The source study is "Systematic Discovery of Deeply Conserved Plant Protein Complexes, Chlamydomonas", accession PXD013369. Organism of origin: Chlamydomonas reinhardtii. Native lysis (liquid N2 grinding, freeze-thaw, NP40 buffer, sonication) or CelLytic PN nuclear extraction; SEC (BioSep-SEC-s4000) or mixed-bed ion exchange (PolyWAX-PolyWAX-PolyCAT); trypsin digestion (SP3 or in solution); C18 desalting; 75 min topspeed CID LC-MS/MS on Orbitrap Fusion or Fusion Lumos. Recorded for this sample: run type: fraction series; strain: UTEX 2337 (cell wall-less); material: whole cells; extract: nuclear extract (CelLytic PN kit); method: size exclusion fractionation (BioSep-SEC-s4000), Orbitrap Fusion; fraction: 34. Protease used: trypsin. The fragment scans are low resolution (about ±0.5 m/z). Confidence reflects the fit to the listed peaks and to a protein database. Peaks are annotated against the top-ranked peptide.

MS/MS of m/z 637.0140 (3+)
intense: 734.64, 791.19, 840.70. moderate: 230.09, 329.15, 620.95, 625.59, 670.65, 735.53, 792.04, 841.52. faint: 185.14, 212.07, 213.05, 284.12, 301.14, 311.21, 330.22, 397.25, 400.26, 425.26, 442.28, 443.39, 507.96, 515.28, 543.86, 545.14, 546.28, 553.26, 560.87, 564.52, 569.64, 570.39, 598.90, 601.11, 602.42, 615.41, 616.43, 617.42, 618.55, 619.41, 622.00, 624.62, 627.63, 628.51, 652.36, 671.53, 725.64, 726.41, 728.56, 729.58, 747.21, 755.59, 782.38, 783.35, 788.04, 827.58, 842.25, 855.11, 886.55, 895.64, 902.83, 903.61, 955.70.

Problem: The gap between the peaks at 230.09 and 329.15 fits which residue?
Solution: The gap amounts to 99.06; the matching residue is valine (V) at residue mass 99.07.

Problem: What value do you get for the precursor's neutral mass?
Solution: That works out to 1908.020 Da: (m/z − 1.00728) × 3.

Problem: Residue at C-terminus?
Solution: Arginine, written R.

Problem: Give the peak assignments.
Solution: y3 +PQR = 400.26 | y4 +D = 515.28 | y8++ = 507.96 | y9++ +L = 564.52 | y10++ +L = 620.95 | y11++ +V = 670.65 | y12++ +Q = 734.64 | y13++ +L = 791.19 | y14++ +V = 840.70 | b2 +DN = 230.09 | b3 +V = 329.15 | b4 +L = 442.28 | b7 +QVL = 782.38 | b10++ +LEL = 569.64 | b2-H2O = 212.07 | b4-NH3 = 425.26

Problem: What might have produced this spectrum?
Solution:
* DNVLQVLLELEKDPQR - very high, 99%

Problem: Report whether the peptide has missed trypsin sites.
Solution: 1 (after K12).

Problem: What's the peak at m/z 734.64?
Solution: Ion: y12++. m/z: 734.64. Corresponds to the last 12 residues (QVLLELEKDPQR), charge 2+.

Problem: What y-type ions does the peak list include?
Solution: y3, y4, y8, y9, y10, y11, y12, y13 and y14.